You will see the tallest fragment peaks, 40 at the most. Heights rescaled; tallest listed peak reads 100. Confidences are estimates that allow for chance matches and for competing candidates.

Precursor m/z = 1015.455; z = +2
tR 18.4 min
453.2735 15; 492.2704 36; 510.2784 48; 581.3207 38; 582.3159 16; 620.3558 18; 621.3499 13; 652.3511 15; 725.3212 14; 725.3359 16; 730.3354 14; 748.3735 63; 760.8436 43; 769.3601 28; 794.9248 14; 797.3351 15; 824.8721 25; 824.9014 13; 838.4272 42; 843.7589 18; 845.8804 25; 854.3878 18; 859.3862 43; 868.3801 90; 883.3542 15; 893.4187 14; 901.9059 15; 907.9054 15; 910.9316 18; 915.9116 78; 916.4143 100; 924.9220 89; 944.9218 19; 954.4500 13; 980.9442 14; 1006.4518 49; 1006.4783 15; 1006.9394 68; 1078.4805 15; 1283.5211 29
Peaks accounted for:
- 510.2784: y4
- 581.3207: y5
- 582.3159: y5 isotope
- 652.3511: y6
- 725.3212: b16^2+
- 730.3354: b7-18
- 748.3735: b7
- 760.8436: b17^2+
- 824.8721: b18^2+
- 859.3862: b19-18^2+
- 868.3801: b19^2+
- 915.9116: b20-18^2+
- 916.4143: b20-17^2+
- 924.9220: b20^2+
- 1006.4518: precursor-18^2+
- 1006.9394: precursor-17^2+
- 1078.4805: b11
Peptide call: AAQGKYEGSGEDGGAAAQSLY
Confidence: good, 90%
Calculated mass: 2028.9025 Da; Intensity explained: 65%; Cleavages seen: 8 of 20; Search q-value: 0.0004; Protein: Fructose-bisphosphate aldolase C (ALDOC, P09972); Protein positions: 338-358; Neutral mass: 2028.895 Da

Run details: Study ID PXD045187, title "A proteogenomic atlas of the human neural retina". The sample was taken from Homo sapiens. Sample details: material: neural retina; clinical group: healthy (no visual impairment). Protease used: chymotrypsin. Source instrument: timsTOF Pro 2.